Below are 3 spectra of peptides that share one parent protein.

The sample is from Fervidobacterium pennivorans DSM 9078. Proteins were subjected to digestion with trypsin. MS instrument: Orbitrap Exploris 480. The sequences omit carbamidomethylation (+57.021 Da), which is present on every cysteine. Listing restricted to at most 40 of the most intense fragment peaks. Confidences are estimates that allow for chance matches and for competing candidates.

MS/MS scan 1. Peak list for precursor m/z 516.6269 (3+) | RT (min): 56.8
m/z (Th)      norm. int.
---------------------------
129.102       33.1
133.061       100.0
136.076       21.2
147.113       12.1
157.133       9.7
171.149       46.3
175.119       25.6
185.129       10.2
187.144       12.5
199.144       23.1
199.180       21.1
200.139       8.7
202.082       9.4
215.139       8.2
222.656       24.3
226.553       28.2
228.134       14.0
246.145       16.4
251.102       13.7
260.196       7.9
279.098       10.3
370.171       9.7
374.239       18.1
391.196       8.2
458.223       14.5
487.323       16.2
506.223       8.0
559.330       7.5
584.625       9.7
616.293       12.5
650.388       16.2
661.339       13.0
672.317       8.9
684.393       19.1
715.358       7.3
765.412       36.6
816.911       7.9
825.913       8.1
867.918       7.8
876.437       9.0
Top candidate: LIKEEAVDYINIK
Estimated confidence: 99%
Peak assignments:
147.113  y1
260.196  y2
374.239  y3
487.323  y4
650.388  y5
765.412  y6
684.393  b6
129.102  y1-H2O
199.180  a2
391.196  internal YIN
458.223  internal KEEA
506.223  internal DYIN
136.076  Y immonium

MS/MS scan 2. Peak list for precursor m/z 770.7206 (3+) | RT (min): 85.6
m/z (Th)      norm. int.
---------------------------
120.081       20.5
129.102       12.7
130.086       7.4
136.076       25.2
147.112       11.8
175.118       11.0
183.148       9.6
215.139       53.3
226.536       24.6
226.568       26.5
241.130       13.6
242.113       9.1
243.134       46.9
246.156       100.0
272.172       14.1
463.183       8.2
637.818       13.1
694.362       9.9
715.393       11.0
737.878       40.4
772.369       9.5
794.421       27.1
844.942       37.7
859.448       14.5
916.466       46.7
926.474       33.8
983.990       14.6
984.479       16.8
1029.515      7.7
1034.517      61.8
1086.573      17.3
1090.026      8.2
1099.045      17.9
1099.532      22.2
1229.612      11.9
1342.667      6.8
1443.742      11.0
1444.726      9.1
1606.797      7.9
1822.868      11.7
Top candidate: IETDYTISIGTIEERVEDAR
Estimated confidence: 99%
Peak assignments:
175.118  y1
246.156  y2
637.818  y11 2+
694.362  y12 2+
737.878  y13 2+
794.421  y14 2+
844.942  y15 2+
926.474  y16 2+
983.990  y17 2+
1034.517  y18 2+
1099.045  y19 2+
243.134  b2
1099.532  y9-NH3
1090.026  y19-H2O 2+
215.139  a2
136.076  Y immonium

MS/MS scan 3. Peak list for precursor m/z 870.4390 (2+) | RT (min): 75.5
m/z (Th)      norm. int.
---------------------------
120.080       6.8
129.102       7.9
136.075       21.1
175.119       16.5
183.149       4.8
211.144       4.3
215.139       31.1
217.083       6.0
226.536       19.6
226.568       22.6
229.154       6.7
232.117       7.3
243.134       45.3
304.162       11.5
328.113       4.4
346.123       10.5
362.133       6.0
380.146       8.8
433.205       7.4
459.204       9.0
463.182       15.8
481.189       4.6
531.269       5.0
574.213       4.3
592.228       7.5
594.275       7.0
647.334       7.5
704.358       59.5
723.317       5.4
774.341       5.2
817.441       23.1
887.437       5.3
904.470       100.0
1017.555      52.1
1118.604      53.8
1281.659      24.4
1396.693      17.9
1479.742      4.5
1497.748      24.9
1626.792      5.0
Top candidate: IETDYTISIGTIEER
Estimated confidence: 99%
Peak assignments:
175.119  y1
304.162  y2
433.205  y3
647.334  y5
704.358  y6
817.441  y7
904.470  y8
1017.555  y9
1118.604  y10
1281.659  y11
1396.693  y12
1497.748  y13
1626.792  y14
243.134  b2
459.204  b4
723.317  b6
887.437  y8-NH3
1479.742  y13-H2O
215.139  a2
217.083  internal TD
328.113  internal ETD-H2O
346.123  internal ETD
362.133  internal TDY-H2O
380.146  internal TDY
481.189  internal TDYT
136.075  Y immonium

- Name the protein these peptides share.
  Dipeptide epimerase (Ferpe_2005, H9UEW0).

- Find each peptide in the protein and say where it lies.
  IETDYTISIGTIEER (129-143), IETDYTISIGTIEERVEDAR (129-148), LIKEEAVDYINIK (253-265).

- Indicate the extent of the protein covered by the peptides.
  They cover 33 of 342 residues (10%).